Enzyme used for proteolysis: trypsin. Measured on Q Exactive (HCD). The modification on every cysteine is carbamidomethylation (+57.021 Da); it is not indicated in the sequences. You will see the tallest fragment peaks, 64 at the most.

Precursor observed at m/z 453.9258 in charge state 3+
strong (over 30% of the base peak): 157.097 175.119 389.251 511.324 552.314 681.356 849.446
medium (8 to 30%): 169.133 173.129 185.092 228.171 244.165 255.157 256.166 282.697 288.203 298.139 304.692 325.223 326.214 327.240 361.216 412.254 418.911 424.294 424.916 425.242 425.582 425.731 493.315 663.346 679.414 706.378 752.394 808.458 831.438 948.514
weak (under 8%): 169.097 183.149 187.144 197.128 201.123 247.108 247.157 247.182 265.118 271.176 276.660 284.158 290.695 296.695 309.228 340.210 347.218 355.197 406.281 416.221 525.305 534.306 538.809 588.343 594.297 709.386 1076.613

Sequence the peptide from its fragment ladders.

Precursor record: m/z 453.9258 | charge 3+ | neutral mass 1358.756 Da.

Start at 19.018 (water plus a proton) and follow the y series from the C-terminus:
y1 175.119: +156.101 = R
y2 288.203: +113.084 = L/I
y3 389.251: +101.048 = T
y4 552.314: +163.063 = Y
y5 681.356: +129.042 = E
y6 752.394: +71.038 = A
y7 849.446: +97.052 = P
y8 948.514: +99.068 = V
y9 1076.613: +128.099 = K
Remainder from the last y ion to MH+: 283.15 = a mass that would fit P + W

From the N-terminus, the b series, with one proton (1.007) as its origin:
b2 185.092: +184.085 = a mass that would fit P + S
b3 284.158: +99.066 = V
b4 412.254: +128.096 = K
b5 511.324: +99.070 = V
b7 679.414: +168.090 = a mass that would fit A + P
b8 808.458: +129.044 = E

The steps fix [184.085 Da]VKVPAEYTLR, where a mass stands for residues that they leave open. Each L may be isoleucine.

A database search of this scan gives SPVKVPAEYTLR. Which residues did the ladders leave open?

184.085 = SP (calculated 184.085)
The peptide's calculated mass is 1358.756 Da.

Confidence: secure
Fragment matches: 175.12 = y1 | 288.20 = y2 | 389.25 = y3 | 552.31 = y4 | 276.66 = y4^2 | 681.36 = y5 | 752.39 = y6 | 849.45 = y7 | 948.51 = y8 | 1076.61 = y9 | 538.81 = y9^2 | 588.34 = y10^2 | 424.92 = y11^3 | 185.09 = b2 | 284.16 = b3 | 412.25 = b4 | 511.32 = b5 | 256.17 = b5^2 | 304.69 = b6^2 | 679.41 = b7 | 340.21 = b7^2 | 808.46 = b8 | 271.18 = y2-NH3 | 534.31 = y4-H2O | 663.35 = y5-H2O | 831.44 = y7-H2O | 416.22 = y7-H2O^2 | 493.32 = b5-H2O | 247.16 = b5-H2O^2 | 157.10 = a2 | 169.10 = internal-PA | 169.13 = internal-PV-CO | 197.13 = internal-PV | 228.17 = internal-VK | 247.11 = internal-YT-H2O | 265.12 = internal-YT | 298.14 = internal-PAE | 325.22 = internal-PVK | 327.24 = internal-VKV | 424.29 = internal-PVKV